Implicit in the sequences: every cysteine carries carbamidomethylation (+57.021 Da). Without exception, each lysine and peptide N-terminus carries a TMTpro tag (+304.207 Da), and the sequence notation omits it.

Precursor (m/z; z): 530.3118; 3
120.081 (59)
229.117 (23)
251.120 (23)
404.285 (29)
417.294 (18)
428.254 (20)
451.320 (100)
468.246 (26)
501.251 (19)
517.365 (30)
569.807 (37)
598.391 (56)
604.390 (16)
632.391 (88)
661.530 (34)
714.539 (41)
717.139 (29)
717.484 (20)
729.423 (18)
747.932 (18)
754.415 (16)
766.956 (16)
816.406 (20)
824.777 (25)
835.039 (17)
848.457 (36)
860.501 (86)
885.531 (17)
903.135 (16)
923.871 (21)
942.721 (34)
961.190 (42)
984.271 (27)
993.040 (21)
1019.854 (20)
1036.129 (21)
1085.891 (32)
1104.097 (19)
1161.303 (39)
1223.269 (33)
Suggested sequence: VIDLDMFK (confident, 99%)
Modifications: only the fixed ones | Chemical formula: C61[13C]14H123N11[15N]4O19S | Calculated monoisotopic mass: 1587.9191 Da | Matched intensity: 38% | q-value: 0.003 | Protein: Prolyl endopeptidase-like (PREPL, Q4J6C6) | Residues: 349-356
Assignments: 451.320 y(1); 632.391 b(3); 860.501 b(5); 120.081 imm F; 598.391 y(2); 517.365 b(2); 404.285 b(1); 729.423 y(3); 604.390 a(3)

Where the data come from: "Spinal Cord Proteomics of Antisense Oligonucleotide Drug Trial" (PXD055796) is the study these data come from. Sample origin: Homo sapiens. Sample details: run type: fraction series; material: spinal cord tissue; extract: high-pH reversed-phase peptide fraction; fraction: 23. Proteins were digested with trypsin. The instrument in this experiment was Orbitrap Astral; ions were fragmented by HCD.